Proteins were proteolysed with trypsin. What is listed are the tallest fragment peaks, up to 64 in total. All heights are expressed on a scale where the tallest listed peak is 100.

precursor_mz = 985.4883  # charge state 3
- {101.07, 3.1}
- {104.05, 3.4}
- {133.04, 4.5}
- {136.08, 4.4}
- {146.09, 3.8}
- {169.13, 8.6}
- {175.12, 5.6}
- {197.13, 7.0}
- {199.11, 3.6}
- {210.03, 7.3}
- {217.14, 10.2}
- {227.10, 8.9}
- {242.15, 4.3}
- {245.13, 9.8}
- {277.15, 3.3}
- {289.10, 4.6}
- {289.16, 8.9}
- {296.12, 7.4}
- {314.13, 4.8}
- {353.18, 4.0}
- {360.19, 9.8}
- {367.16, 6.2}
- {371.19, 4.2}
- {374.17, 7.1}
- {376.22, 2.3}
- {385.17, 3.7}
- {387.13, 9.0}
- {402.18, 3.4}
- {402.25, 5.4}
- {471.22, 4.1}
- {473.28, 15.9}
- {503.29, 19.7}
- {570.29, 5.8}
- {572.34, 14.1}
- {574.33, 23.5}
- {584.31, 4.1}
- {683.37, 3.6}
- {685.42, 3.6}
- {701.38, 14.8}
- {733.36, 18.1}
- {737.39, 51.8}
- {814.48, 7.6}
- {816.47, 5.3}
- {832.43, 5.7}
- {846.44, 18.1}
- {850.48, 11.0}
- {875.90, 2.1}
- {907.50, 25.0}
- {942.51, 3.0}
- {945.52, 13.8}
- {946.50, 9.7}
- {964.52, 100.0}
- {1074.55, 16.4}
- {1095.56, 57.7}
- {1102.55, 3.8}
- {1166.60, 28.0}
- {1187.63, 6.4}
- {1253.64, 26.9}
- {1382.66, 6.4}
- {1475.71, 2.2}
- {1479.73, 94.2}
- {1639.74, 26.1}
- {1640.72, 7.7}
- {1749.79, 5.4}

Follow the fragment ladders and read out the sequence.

Precursor record: m/z 985.4883 | charge 3+ | neutral mass 2953.443 Da.

With water plus a proton (19.018) as the starting point, the y ladder from the C-terminus reads:
y1 175.12: +156.10 = R
y2 289.16: +114.04 = N
y3 402.25: +113.09 = L/I
y4 503.29: +101.04 = T
y5 574.33: +71.04 = A
y6 737.39: +163.06 = Y
y7 850.48: +113.09 = L/I
y8 907.50: +57.02 = G
y9 964.52: +57.02 = G
y10 1095.56: +131.04 = M
y11 1166.60: +71.04 = A
y12 1253.64: +87.04 = S
y14 1479.73: +226.09 = a gap that fits E + P (order open)
y15 1639.74: +160.01 = C(+57.02)
The last y ion falls 1314.71 short of MH+, which corresponds to residues left unassigned

Start at 1.007 (a proton) and follow the b series from the N-terminus:
b2 245.13: +244.12 = a gap that fits F + P, or L/I + M (order open)
b3 374.17: +129.04 = E
b4 471.22: +97.05 = P
b5 570.29: +99.07 = V
b6 733.36: +163.07 = Y
b7 846.44: +113.08 = L/I
b8 945.52: +99.08 = V
b9 1074.55: +129.03 = E
b10 1187.63: +113.08 = L/I
b12 1475.71: +288.08 = a gap that fits C(+57.02) + Q (order open)

Across the two ladders, b 1187.63 to the complement of y 1639.74: 128.09 = Q

That gives <244.12>EPVYLVELQC(cam)<226.09>SAMGGLYATLNR; these steps do not settle the rest. L is written for L/I.

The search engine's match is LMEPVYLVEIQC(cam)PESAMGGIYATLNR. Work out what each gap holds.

The gap of 244.12 is LM, calculated 244.125.
The gap of 226.09 is PE, calculated 226.095.
Total: 2953.439 Da calculated, 2953.443 Da from the precursor.

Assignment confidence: 99%
Matched peaks:
m/z 101.07: imm. Q
m/z 104.05: imm. M
m/z 133.04: imm. C(cam)
m/z 136.08: imm. Y
m/z 169.13: int. PV-CO
m/z 175.12: y1
m/z 197.13: int. PV
m/z 199.11: int. EP-CO
m/z 217.14: a2
m/z 227.10: int. EP
m/z 242.15: int. IQ
m/z 245.13: b2
m/z 277.15: int. YL
m/z 289.10: int. QC(cam)
m/z 289.16: y2
m/z 296.12: int. PES-H2O
m/z 314.13: int. PES
m/z 353.18: int. EIQ-H2O
m/z 360.19: y6-H2O 2+
m/z 371.19: int. EIQ
m/z 374.17: b3
m/z 376.22: int. VYL
m/z 385.17: int. PESA
m/z 387.13: int. C(cam)PE
m/z 402.18: int. IQC(cam)
m/z 402.25: y3
m/z 471.22: b4
m/z 473.28: int. PVYL
m/z 503.29: y4
m/z 570.29: b5
m/z 572.34: int. PVYLV
m/z 574.33: y5
m/z 701.38: int. PVYLVE
m/z 733.36: b6
m/z 737.39: y6
m/z 846.44: b7
m/z 850.48: y7
m/z 875.90: y16-NH3 2+
m/z 907.50: y8
m/z 945.52: b8
m/z 946.50: y9-H2O
m/z 964.52: y9
m/z 1074.55: b9
m/z 1095.56: y10
m/z 1102.55: y20-H2O 2+
m/z 1166.60: y11
m/z 1187.63: b10
m/z 1253.64: y12
m/z 1382.66: y13
m/z 1475.71: b12
m/z 1479.73: y14
m/z 1639.74: y15
m/z 1749.79: y16-H2O